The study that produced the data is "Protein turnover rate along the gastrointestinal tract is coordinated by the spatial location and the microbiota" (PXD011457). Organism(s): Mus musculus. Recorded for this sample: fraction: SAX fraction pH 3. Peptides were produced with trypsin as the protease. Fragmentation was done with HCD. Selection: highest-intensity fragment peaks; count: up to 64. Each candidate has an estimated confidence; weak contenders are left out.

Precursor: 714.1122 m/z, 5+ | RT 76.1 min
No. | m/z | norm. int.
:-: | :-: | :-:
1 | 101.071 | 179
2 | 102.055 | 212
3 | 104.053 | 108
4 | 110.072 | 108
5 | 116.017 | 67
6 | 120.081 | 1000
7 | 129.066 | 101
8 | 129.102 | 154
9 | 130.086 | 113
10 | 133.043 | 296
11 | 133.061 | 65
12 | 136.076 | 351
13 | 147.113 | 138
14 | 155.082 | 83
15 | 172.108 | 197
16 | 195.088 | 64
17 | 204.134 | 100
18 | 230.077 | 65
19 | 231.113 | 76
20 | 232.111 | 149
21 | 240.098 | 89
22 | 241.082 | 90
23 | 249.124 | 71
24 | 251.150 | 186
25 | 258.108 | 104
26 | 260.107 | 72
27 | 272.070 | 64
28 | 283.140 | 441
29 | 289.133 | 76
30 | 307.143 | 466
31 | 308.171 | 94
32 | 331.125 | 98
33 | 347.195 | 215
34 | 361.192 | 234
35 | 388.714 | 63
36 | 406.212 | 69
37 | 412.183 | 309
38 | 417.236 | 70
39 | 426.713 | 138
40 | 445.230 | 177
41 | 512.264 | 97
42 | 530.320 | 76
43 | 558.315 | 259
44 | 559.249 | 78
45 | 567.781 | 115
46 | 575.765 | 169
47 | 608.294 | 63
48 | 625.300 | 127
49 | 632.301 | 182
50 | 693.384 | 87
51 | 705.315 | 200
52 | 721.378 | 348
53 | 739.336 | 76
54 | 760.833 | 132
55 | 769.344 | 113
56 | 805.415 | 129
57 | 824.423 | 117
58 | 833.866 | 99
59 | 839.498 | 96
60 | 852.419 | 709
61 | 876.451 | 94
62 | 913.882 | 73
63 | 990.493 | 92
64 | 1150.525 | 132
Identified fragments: 147.113 = y1; 307.143 = y2; 406.212 = y3; 805.415 = y6; 876.451 = y7; 990.493 = y8; 1150.525 = y9; 575.765 = y9^2+; 625.300 = y10^2+; 705.315 = y11^2+; 769.344 = y12^2+; 833.866 = y13^2+; 913.882 = y14^2+; 251.150 = b2; 308.171 = b3; 445.230 = b4; 558.315 = b5; 721.378 = b6; 361.192 = b6^2+; 852.419 = b7; 426.713 = b7^2+; 567.781 = b10^2+; 632.301 = b11^2+; 129.102 = y1-H2O; 130.086 = y1-NH3; 289.133 = y2-H2O; 760.833 = y12-NH3^2+; 417.236 = a4; 530.320 = a5; 693.384 = a6; 824.423 = a7; 129.066 = internal AG; 155.082 = internal PG; 195.088 = internal HG; 230.077 = internal ND; 231.113 = internal FT-H2O; 232.111 = internal C[Carbamidomethyl]V-CO; 240.098 = internal QE-H2O; 249.124 = internal FT; 258.108 = internal QE; 260.107 = internal C[Carbamidomethyl]V; 283.140 = internal PGQ; 331.125 = internal TND; 412.183 = internal PGQE; 559.249 = internal PGQEF; 101.071 = Imm-Q; 102.055 = Imm-E; 104.053 = Imm-M; 110.072 = Imm-H; 120.081 = Imm-F; 133.043 = Imm-C(cam); 136.076 = Imm-Y
Suggested sequence: LHGHLYMPGQEFTNDC[Carbamidomethyl]EQC[Carbamidomethyl]VC[Carbamidomethyl]NAGRWVC[Carbamidomethyl]K (99%)
Modifications: carbamidomethylation on C16, carbamidomethylation on C19, carbamidomethylation on C21 and carbamidomethylation on C28
Calculated mass: 3565.5206 Da
Precursor error: +1.1 ppm
Protein's organism: Mus musculus
Order taken from the database: L1-H2, P8-Q10, F12-D15, G24-W26